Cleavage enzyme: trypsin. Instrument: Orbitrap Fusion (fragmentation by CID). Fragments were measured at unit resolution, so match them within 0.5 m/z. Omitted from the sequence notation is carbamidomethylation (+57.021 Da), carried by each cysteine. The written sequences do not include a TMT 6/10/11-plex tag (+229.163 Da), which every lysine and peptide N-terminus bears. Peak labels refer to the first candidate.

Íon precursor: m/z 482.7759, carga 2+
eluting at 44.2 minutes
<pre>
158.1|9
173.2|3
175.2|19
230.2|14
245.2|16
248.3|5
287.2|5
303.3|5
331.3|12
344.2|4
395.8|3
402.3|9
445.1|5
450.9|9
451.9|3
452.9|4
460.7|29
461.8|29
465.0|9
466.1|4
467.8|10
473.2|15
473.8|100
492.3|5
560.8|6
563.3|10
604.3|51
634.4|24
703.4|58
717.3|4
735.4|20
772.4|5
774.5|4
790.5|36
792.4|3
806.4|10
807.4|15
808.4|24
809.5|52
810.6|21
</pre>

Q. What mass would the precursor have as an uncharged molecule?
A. Multiplying (m/z − 1.00728) by 2 gives a neutral mass of 963.537 Da.

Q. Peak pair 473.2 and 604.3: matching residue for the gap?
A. For a gap of 131.1, the match is methionine (M), with residue mass 131.0.

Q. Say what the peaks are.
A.
175.2 → y1
492.3 → y4
563.3 → y5
634.4 → y6
331.3 → b1
402.3 → b2
473.2 → b3
604.3 → b4
703.4 → b5
790.5 → b6
158.1 → y1-NH3
245.2 → y2-NH3
344.2 → y3-NH3
772.4 → b6-H2O
303.3 → a1
473.8 → p-H2O²⁺

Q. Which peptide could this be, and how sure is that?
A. TAAMVSR
Reliability: 99%

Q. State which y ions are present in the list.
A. y1, y4, y5 and y6.

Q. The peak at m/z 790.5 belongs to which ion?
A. Identity of m/z 790.5: b6 - the first 6 residues (TAAMVS), charge 1+.